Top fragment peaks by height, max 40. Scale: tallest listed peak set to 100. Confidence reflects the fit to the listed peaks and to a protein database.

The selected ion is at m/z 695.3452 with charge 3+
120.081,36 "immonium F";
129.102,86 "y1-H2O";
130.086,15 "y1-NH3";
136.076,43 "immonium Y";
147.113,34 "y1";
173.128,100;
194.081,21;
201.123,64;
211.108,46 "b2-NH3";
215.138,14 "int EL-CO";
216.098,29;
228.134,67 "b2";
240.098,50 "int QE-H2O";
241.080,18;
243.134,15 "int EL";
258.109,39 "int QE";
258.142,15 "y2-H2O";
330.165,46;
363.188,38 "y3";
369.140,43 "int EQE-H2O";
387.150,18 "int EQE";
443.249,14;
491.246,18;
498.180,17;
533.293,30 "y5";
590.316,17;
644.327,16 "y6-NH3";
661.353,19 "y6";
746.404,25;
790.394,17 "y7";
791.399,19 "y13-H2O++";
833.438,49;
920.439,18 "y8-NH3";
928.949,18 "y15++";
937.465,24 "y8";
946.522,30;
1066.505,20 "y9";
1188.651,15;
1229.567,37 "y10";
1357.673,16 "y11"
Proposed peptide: VQEQELKYEFEQGLSEK
Reliability: very strong, 99%
Mods: none | Calculated mass: 2083.0110 Da | Explained intensity: 63% | Bonds covered: 10 of 16 | Protein match: MICOS complex subunit Mic60 (Immt, Q8CAQ8) | Order not fixed by the main ion series: V1-Q2, E3-L6, G13-L14, S15-E16
Probably co-isolated: TVELLSGVVDQTK, 2+, precursor 694.89. Ions: 201.123 b2, 330.165 b3, 443.249 b4, 491.246 y4, 590.316 y5, 746.404 y7, 833.438 y8, 946.522 y9, 1188.651 y11

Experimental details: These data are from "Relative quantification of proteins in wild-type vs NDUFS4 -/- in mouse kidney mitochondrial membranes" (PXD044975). The sample was taken from Mus musculus. The sample: material: kidney mitochondrial membranes; genotype: Ndufs4 knockout (-/-); health: Leigh syndrome model; time: age 4-5 weeks. Enzymatic digestion was performed using trypsin. Tandem mass spectra were obtained on Q Exactive HF by means of HCD fragmentation.